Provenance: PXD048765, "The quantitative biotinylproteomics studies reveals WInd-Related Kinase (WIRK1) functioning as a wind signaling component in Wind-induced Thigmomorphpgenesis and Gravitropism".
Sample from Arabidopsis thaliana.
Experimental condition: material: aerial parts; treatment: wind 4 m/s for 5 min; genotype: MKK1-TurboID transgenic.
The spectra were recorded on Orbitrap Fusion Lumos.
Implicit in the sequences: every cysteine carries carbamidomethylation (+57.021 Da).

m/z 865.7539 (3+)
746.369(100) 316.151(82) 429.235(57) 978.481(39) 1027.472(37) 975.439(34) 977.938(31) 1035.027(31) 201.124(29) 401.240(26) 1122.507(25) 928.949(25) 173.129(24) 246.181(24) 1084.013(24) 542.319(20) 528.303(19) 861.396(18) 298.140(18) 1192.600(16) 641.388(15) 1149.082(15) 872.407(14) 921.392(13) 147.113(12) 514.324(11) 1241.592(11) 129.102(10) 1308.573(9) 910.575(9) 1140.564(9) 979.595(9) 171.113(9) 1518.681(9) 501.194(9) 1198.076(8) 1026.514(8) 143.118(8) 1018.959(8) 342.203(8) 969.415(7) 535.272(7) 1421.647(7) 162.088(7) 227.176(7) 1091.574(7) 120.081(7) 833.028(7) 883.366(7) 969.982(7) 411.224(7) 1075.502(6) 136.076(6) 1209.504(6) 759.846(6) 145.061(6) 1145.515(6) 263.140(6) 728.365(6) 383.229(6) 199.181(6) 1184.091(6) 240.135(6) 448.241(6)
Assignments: 147.113 = y1+ +K, 246.181 = y2+ +V, 448.241 = y4+ +SD, 535.272 = y5+ +S, 746.369 = y7+ +PN, 861.396 = y8+ +D, 975.439 = y9+ +N, 1122.507 = y10+ +F, 1518.681 = y14+, 759.846 = y14++, 921.392 = y16++ +RS(+79.97), 977.938 = y17++ +I, 1027.472 = y18++ +V, 1084.013 = y19++ +L, 1140.564 = y20++ +L, 1198.076 = y21++ +D, 1241.592 = y22++ +S, 201.124 = b2+ +IS, 316.151 = b3+ +D, 429.235 = b4+ +L, 542.319 = b5+ +L, 641.388 = b6+ +V, 910.575 = b8+ +IR, 129.102 = y1-H2O+, 728.365 = y7-H2O+, 872.407 = y16-H3PO4++, 928.949 = y17-H3PO4++, 969.415 = y17-NH3++, 978.481 = y18-H3PO4++, 1018.959 = y18-NH3++, 1035.027 = y19-H3PO4++, 1075.502 = y19-NH3++, 1091.574 = y20-H3PO4++, 1149.082 = y21-H3PO4++, 1192.600 = y22-H3PO4++, 298.140 = b3-H2O+, 411.224 = b4-H2O+, 979.595 = b9-H3PO4+, 173.129 = a2+, 401.240 = a4+, 514.324 = a5+, 199.181 = LL-CO internal, 227.176 = LL internal, 342.203 = DLL internal, 501.194 = PNSSD internal, 120.081 = imm F
Proposed peptide: ISDLLVIRS(+79.97)PGNQFNDPNSSDVK, very high
Modified residues: phosphorylation on S9
Calculated monoisotopic mass: 2594.2378 Da
Mass error: +0.8 ppm
Intensity explained: 87%
Bond coverage: 17 of 22
Protein: BTB/POZ domain-containing protein At1g63850 (At1g63850, Q9CAJ9)
Taxon: Arabidopsis thaliana
Order not shown by the fragments: P10-Q13, P17-N18, S20-D21